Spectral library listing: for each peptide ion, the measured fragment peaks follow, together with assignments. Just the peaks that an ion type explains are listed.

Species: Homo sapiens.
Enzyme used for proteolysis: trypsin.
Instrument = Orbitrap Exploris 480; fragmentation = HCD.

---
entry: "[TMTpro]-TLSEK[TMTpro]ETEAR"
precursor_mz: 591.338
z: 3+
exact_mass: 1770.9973
masses: [112.087, 158.093, 175.119, 229.130, 246.156, 305.215, 406.262, 476.246, 584.366, 735.421, 1253.676]
heights: [0.16, 0.22, 1.00, 0.06, 0.48, 0.36, 0.14, 0.15, 0.05, 0.05, 0.05]
ion: ["Imm-R-NH3", "y1-NH3", "y1", "y2-NH3", "y2", "tag ion", "b1", "y4", "b5++", "b4", "y8"]
Match confidence: 99%

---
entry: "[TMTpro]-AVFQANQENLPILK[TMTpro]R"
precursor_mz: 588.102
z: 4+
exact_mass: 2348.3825
masses: [120.081, 158.093, 175.119, 183.149, 211.144, 226.082, 244.093, 276.134, 305.215, 348.257, 376.252, 447.325, 465.825, 475.320, 522.366, 579.388, 594.393, 622.388, 643.910, 699.428, 707.940, 750.446, 800.480, 821.483, 913.614, 930.642]
heights: [1.00, 0.02, 0.12, 0.03, 0.02, 0.04, 0.02, 0.06, 0.13, 0.07, 0.40, 0.07, 0.10, 0.77, 0.03, 0.06, 0.05, 0.27, 0.05, 0.02, 0.03, 0.08, 0.02, 0.03, 0.03, 0.10]
ion: ["Imm-F", "y1-NH3", "y1", "internal-LP-CO", "internal-LP", "internal-EN-H2O", "internal-EN", "internal-FQ", "tag ion", "a1", "b1", "a2", "y5++", "b2", "y6++", "y7++", "a3", "b3", "y8++", "y9-NH3++", "y9++", "b4", "y11++", "b5", "y5-NH3", "y5"]
Match confidence: 99%

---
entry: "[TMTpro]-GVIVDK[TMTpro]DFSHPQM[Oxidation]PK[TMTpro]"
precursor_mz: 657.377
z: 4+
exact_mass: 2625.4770
masses: [110.071, 120.081, 274.690, 305.215, 362.236, 373.154, 451.320, 460.764, 461.304, 548.373, 574.389, 631.410, 668.410, 673.457, 762.434, 776.456, 785.461, 788.486, 853.993, 856.522]
heights: [1.00, 0.29, 0.09, 0.54, 0.07, 0.08, 0.61, 0.06, 0.16, 0.62, 0.12, 0.25, 0.16, 0.05, 0.07, 0.13, 0.12, 0.12, 0.06, 0.19]
ion: ["Imm-H", "Imm-F", "y2++", "tag ion", "b1", "internal-PQM[Oxidation]", "y1", "y5++", "b2", "y2", "b3", "y3-CH4SO", "b7++", "b4", "internal-VDK[TMTpro]D", "b9-H2O++", "b9++", "b5", "b10++", "y5-CH4SO"]
Match confidence: 99%

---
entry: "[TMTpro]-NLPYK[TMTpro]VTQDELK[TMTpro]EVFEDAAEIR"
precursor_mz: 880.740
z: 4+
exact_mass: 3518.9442
masses: [120.081, 136.076, 158.093, 175.119, 288.203, 305.215, 391.263, 419.258, 504.347, 532.342, 559.320, 562.352, 612.884, 662.417, 674.348, 950.458, 1049.531, 1178.573]
heights: [0.71, 0.46, 0.17, 0.96, 0.82, 0.71, 0.13, 0.90, 0.28, 0.66, 1.00, 0.13, 0.22, 0.19, 0.27, 0.43, 0.30, 0.26]
ion: ["Imm-F", "Imm-Y", "y1-NH3", "y1", "y2", "tag ion", "a1", "b1", "a2", "b2", "y5", "internal-K[TMTpro]E", "b5++", "b6++", "y6", "y8", "y9", "y10"]
Match confidence: 99%

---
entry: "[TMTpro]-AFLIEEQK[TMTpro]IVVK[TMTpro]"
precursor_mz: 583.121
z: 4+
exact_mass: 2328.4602
masses: [120.081, 185.165, 213.160, 215.139, 231.098, 240.098, 241.082, 243.134, 258.109, 259.092, 305.215, 348.257, 376.252, 451.320, 495.325, 518.399, 523.320, 546.393, 550.388, 561.368, 597.925, 608.409, 636.404, 649.457, 672.400, 690.410, 721.494, 749.488, 762.540, 784.469, 819.453, 878.530, 1007.573]
heights: [0.09, 0.04, 0.03, 0.02, 0.03, 0.08, 0.08, 0.06, 0.05, 0.06, 0.42, 0.04, 0.22, 0.38, 0.05, 0.03, 0.57, 0.03, 0.53, 0.08, 0.04, 0.09, 1.00, 0.21, 0.03, 0.07, 0.02, 0.33, 0.07, 0.08, 0.06, 0.15, 0.05]
ion: ["Imm-F", "internal-IV-CO", "internal-IV", "internal-IE-CO", "internal-EE-CO", "internal-EQ-H2O", "internal-EE-H2O", "internal-IE", "internal-EQ", "internal-EE", "tag ion", "a1", "b1", "y1", "a2", "internal-K[TMTpro]I-CO", "b2", "internal-K[TMTpro]I", "y2", "internal-QK[TMTpro]", "y5++", "a3", "b3", "y3", "internal-EQK[TMTpro]-H2O", "internal-EQK[TMTpro]", "a4", "b4", "y4", "b8++", "internal-EEQK[TMTpro]", "b5", "b6"]
Match confidence: 99%